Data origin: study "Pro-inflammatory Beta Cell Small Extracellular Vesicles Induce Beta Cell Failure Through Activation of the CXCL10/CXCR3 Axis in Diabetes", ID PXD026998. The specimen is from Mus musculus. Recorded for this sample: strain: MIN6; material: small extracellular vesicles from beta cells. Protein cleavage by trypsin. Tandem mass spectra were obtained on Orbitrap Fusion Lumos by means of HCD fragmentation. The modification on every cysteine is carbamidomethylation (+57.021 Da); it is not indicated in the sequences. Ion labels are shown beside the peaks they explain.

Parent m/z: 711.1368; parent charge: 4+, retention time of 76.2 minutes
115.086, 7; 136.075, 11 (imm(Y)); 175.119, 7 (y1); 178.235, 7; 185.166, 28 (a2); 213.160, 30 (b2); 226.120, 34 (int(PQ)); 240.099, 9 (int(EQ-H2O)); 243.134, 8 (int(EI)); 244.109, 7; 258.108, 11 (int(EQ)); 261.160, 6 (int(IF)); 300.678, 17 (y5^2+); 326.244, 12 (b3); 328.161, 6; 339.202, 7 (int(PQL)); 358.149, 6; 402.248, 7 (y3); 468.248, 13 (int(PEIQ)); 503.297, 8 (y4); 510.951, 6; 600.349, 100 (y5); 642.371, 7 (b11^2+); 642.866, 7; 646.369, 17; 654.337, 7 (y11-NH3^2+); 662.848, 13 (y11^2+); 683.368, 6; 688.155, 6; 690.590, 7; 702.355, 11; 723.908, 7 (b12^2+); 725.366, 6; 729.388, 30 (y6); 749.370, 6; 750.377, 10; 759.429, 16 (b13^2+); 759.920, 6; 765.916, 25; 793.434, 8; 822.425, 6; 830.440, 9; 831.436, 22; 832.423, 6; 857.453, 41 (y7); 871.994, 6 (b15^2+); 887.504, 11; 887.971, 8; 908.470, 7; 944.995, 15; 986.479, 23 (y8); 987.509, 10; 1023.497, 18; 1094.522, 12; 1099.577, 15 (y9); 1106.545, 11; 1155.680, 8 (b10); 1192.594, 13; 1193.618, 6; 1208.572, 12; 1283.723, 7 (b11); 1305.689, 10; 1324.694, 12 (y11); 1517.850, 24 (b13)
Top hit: IVIFQSKPEIQYAPQLEQEPTNLR
Conf.: confident
Calculated mass: 2840.5072 Da | Share of listed intensity explained: 61% | Protein's organism: Mus musculus | Observed mass: 2840.518 Da
Looks chimeric with: VNNADDFPNLFR, charge 2, m/z 711.35; its peaks: b3 328.16, y5 646.37, y6 793.43, y7 908.47, y8 1023.50, y10 1208.57